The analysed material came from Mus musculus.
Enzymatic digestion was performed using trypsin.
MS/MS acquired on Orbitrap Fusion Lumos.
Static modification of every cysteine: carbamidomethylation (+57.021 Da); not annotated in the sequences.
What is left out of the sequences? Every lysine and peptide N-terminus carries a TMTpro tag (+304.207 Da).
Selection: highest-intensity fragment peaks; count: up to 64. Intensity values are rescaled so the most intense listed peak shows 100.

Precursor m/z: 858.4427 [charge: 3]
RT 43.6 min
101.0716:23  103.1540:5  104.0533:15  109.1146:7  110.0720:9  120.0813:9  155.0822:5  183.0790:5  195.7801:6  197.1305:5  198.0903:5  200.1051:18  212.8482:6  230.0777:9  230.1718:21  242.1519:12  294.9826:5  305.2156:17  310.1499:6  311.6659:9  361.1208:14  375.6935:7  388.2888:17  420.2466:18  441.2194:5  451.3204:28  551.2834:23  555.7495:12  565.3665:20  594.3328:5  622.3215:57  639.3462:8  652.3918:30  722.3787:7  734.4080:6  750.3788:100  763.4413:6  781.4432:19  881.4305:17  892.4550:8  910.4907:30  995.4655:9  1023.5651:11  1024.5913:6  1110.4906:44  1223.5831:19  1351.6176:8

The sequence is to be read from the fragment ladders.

The precursor ion at m/z 858.4427 carries charge 3+, so its neutral mass is 2572.306 Da.

y ions read from the C-terminal end; the starting point is water plus a proton (19.018):
y1 451.3204: +432.3026 = K(+304.21)
y2 565.3665: +114.0461 = N
y3 652.3918: +87.0253 = S
y4 781.4432: +129.0514 = E
y5 910.4907: +129.0475 = E
y6 1023.5651: +113.0744 = L/I
Beyond the last y ion, up to the whole peptide (MH+): 1549.75 = a gap, not read here

b ladder, starting at 1.007 for a proton, read from the N-terminus:
b1 420.2466: +419.2393 = D with the terminal +304.21
b2 551.2834: +131.0368 = M
b3 622.3215: +71.0381 = A
b4 750.3788: +128.0573 = Q
b5 881.4305: +131.0517 = M
b6 995.4655: +114.0350 = N
b7 1110.4906: +115.0251 = D
b8 1223.5831: +113.0925 = L/I

Joining the ladders at b 1223.5831 and y 1023.5651: 327.17 = a gap, not read here

These steps get as far as DMAQMNDL{327.17}LEESNK, leaving the gaps open. L = Leu or Ile.

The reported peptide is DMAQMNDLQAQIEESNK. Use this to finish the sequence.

The gap of 327.17 is QAQ, calculated 327.154.
Its calculated mass is 2572.276 Da, and the precursor gives 2572.306.

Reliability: 90%
Ions assigned: {"101.0716": "Q immonium", "104.0533": "M immonium", "200.1051": "int. AQ", "230.0777": "int. ND", "242.1519": "int. LQ", "305.2156": "tag ion", "361.1208": "int. MND", "420.2466": "b(1)+", "451.3204": "y(1)+", "551.2834": "b(2)+", "565.3665": "y(2)+", "594.3328": "a(3)+", "622.3215": "b(3)+", "652.3918": "y(3)+", "750.3788": "b(4)+", "763.4413": "y(4)-H2O+", "781.4432": "y(4)+", "881.4305": "b(5)+", "892.4550": "y(5)-H2O+", "910.4907": "y(5)+", "995.4655": "b(6)+", "1023.5651": "y(6)+", "1110.4906": "b(7)+", "1223.5831": "b(8)+", "1351.6176": "b(9)+"}